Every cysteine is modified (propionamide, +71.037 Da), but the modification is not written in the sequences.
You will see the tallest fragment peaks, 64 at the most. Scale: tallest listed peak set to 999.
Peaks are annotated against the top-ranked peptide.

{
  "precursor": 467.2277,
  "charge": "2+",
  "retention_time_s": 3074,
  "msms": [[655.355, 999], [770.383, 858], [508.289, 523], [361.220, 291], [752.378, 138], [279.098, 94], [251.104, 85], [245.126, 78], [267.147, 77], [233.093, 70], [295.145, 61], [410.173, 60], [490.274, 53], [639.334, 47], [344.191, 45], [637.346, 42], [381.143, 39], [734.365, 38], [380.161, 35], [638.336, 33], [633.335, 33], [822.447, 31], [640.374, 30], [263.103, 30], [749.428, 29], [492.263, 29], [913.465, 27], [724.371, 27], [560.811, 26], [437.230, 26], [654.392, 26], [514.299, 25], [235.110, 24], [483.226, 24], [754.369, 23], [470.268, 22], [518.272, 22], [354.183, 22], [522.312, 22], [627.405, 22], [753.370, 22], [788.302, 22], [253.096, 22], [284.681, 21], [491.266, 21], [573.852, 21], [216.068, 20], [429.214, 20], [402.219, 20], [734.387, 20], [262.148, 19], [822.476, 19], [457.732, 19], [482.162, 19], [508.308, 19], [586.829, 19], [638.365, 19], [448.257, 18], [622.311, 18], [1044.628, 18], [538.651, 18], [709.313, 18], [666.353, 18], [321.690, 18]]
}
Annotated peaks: [(262.148, "y2"), (361.220, "y3"), (508.289, "y4"), (655.355, "y5"), (770.383, "y6"), (279.098, "b2"), (245.126, "y2-NH3"), (344.191, "y3-NH3"), (490.274, "y4-H2O"), (491.266, "y4-NH3"), (637.346, "y5-H2O"), (638.336, "y5-NH3"), (752.378, "y6-H2O"), (251.104, "a2"), (235.110, "internal-DF-CO"), (263.103, "internal-DF"), (267.147, "internal-FF-CO"), (295.145, "internal-FF"), (410.173, "internal-DFF")]
Peptide candidates:
#1 YDFFVSR (99%)
PTMs: none | Precursor mass error: +1.7 ppm | Matched intensity: 76%

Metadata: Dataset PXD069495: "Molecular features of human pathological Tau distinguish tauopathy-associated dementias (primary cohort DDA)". The sample under study is from Homo sapiens. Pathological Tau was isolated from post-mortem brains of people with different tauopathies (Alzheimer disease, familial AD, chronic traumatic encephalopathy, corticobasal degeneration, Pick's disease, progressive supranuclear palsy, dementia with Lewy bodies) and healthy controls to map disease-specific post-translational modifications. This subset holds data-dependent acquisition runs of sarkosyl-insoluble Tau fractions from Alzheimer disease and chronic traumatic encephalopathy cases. Sample details: material: cerebral cortex; clinical group: chronic traumatic encephalopathy; extract: sarkosyl-insoluble fraction. enzyme=trypsin. Recorded on timsTOF Pro.